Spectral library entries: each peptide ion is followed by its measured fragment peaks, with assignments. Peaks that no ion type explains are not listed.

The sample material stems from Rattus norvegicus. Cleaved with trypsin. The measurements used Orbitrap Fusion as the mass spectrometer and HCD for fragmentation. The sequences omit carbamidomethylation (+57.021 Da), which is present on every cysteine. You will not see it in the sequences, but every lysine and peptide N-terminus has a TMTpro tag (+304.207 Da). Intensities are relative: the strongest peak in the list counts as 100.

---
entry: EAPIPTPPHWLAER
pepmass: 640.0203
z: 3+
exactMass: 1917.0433
mzs: [171.113, 175.119, 181.097, 199.108, 235.119, 305.214, 324.146, 406.214, 406.262, 434.257, 454.740, 477.299, 488.283, 503.267, 505.294, 602.347, 674.362, 687.435, 715.431, 811.420, 908.472, 913.531, 1005.525, 1106.570, 1203.624]
intensities: [12, 12, 9, 6, 14, 9, 5, 23, 7, 33, 21, 7, 12, 35, 100, 16, 24, 20, 51, 13, 33, 5, 33, 6, 19]
ion: ["PT-CO internal", "y1", "PT-H2O internal", "PT internal", "PH internal", "whole tag", "HW internal", "y6 2+", "a1", "b1", "y7 2+", "a2", "y4", "y8 2+", "b2", "b3", "y5", "a4", "b4", "y6", "y7", "b6", "y8", "y9", "y10"]
Assignment confidence: 99%

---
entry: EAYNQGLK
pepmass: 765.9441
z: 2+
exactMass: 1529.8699
mzs: [305.215, 434.257, 451.320, 477.299, 505.294, 564.402, 621.425, 668.355, 749.486, 782.399, 863.524, 910.457, 967.483, 1097.626]
intensities: [37, 72, 100, 18, 63, 19, 67, 40, 22, 20, 28, 37, 36, 42]
ion: ["whole tag", "b1", "y1", "a2", "b2", "y2", "y3", "b3", "y4", "b4", "y5", "b5", "b6", "y7"]
Assignment confidence: 99%